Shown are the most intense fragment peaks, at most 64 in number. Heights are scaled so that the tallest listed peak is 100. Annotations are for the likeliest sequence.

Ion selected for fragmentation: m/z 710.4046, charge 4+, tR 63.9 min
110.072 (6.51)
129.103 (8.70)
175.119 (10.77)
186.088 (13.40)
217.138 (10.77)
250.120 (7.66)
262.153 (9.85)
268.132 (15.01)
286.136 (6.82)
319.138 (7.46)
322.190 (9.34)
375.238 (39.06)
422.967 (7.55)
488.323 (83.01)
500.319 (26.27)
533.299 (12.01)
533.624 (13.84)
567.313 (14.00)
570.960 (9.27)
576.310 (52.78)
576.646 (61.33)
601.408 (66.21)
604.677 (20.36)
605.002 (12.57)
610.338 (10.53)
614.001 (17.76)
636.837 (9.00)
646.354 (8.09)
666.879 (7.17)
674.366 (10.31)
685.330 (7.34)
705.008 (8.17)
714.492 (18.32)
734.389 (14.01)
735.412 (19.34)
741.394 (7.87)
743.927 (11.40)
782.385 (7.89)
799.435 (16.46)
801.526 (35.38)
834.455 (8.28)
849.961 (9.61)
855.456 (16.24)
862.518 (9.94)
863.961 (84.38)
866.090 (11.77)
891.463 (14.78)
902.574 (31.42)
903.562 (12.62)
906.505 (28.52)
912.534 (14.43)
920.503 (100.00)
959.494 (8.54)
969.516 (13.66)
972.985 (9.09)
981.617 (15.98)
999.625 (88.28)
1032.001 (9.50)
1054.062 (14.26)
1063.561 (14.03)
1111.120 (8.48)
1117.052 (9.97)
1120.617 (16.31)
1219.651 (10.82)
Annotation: 175.119 -> y1, 262.153 -> y2, 375.238 -> y3, 488.323 -> y4, 601.408 -> y5, 714.492 -> y6, 801.526 -> y7, 902.574 -> y8, 999.625 -> y9, 500.319 -> y9(2+), 186.088 -> b2, 969.516 -> b8, 1219.651 -> b10, 610.338 -> b10(2+), 666.879 -> b11(2+), 735.412 -> b12(2+), 799.435 -> b13(2+), 533.299 -> b13(3+), 863.961 -> b14(2+), 576.310 -> b14(3+), 920.503 -> b15(2+), 614.001 -> b15(3+), 646.354 -> b16(3+), 981.617 -> y9-H2O, 855.456 -> b14-NH3(2+), 1054.062 -> b18-H2O(2+), 110.072 -> imm(H), 576.646 -> b14(3+) M+1
Peptide: GQLKQWLDLHLHQEIPTSLLILSR
P(correct): 0.99
Modified residues: none; Intensity explained: 69%; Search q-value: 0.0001; Protein: Mitochondrial proton/calcium exchanger protein (LETM1, O95202); Location: 396-419; Precursor neutral mass: 2837.589 Da

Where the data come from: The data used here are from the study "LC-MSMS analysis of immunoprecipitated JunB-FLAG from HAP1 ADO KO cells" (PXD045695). The sample is from Homo sapiens. Recorded for this sample: strain: HAP1; material: cells; genotype: ADO knockout, transfected with JUNB-FLAG plasmid; health: chronic myelogenous leukemia derived cell line; treatment: non-targeting control siRNA; dose: 25 nM siRNA; medium: IMDM; extract: JUNB-FLAG immunoprecipitation (Flag-Trap), Arg-C digest. The instrument was Orbitrap Eclipse, and the fragmentation method was HCD.